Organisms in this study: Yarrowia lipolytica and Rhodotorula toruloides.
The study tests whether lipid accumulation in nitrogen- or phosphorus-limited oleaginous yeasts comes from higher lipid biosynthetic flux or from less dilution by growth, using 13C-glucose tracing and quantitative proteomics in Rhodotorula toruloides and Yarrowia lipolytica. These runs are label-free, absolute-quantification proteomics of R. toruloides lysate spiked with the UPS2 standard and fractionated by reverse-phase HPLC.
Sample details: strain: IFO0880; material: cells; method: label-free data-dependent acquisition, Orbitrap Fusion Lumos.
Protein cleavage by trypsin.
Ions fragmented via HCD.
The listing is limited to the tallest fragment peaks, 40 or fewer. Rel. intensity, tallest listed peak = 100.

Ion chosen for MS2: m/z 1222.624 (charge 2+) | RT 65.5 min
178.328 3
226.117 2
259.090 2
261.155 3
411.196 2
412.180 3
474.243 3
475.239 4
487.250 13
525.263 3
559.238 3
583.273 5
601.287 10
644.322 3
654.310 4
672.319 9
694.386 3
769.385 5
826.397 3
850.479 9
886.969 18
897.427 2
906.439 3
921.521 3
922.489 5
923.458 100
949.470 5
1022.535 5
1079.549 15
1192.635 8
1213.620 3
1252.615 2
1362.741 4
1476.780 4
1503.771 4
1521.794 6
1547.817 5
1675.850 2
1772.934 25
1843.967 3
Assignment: ALEESAAPGAANGLLGVPGPANPQ(deam)GGK 80%
Fragment assignments: 923.458 (y10), 1772.934 (b20), 886.969 (y20 2+), 1079.549 (y12), 487.250 (y5), 601.287 (b6), 672.319 (b7), 1192.635 (y13), 1521.794 (b17), 922.489 (y21 2+), 769.385 (b8), 1547.817 (y17), 1022.535 (y11), 583.273 (b6-H2O), 654.310 (b7-H2O), 1503.771 (b17-H2O), 1476.780 (y16), 1362.741 (y15), 826.397 (b9), 1843.967 (b21), 261.155 (y3), 906.439 (y10-NH3), 412.180 (ANPQ(deam) internal), 1213.620 (parent-H2O 2+), 644.322 (a7), 226.117 (APG internal), 1675.850 (b19), 897.427 (b10), 259.090 (EE internal), 1252.615 (b14), 411.196 (PGAAN internal)